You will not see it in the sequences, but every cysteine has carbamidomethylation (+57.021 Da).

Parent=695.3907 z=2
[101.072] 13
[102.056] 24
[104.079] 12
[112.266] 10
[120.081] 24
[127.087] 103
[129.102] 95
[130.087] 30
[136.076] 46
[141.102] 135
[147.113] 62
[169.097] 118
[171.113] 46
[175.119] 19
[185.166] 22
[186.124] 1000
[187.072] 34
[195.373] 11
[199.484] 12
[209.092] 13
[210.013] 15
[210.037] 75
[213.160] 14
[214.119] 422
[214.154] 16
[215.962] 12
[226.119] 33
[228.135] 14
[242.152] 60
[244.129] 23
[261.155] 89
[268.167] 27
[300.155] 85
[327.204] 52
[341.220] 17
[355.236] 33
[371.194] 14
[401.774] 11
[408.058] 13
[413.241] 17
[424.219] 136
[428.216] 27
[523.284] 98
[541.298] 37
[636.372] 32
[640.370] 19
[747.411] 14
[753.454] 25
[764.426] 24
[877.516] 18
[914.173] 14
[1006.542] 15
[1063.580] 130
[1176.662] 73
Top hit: NVIGELQLVYNK [99%]
Calculated mass: 1388.7664 Da | Error: +0.3 ppm | Explained intensity: 78% | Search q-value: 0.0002 | From protein: ATP synthase gamma chain (atpG, Q0K5M6) | Location: 260-271 | Taxon: Cupriavidus necator | Residues whose order the peaks leave open: N1-V2, G4-E5
Fragment ions: y1 (147.113); y2 (261.155); y3 (424.219); y4 (523.284); y5 (636.372); y6 (764.426); y7 (877.516); y9 (1063.580); y10 (1176.662); b2 (214.119); b3 (327.204); y1-H2O (129.102); y1-NH3 (130.087); y2-NH3 (244.129); y6-NH3 (747.411); a2 (186.124); int IG (171.113); int VI-CO (185.166); int GE (187.072); int VI (213.160); int LQ-CO (214.154); int LQ (242.152); int IGE (300.155); int QLV (341.220); int LQL (355.236); int ELQ (371.194); int IGEL (413.241); int GELQ (428.216); Imm-Q (101.072); Imm-E (102.056); Imm-Y (136.076)

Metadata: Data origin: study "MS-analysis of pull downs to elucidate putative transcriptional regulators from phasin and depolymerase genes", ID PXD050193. The sample is from Cupriavidus necator H16. Sample conditions: strain: Re2058/pCB113 (derived from H16); material: promoter pull-down eluate from crude protein extract; medium: mineral salts medium with canola oil and urea; treatment: promoter DNA pull-down. Protein digestion was performed with trypsin. Recorded on Q Exactive HF. The peak lists were processed by MaxQuant, which moves fragments of known charge to their 1+ m/z.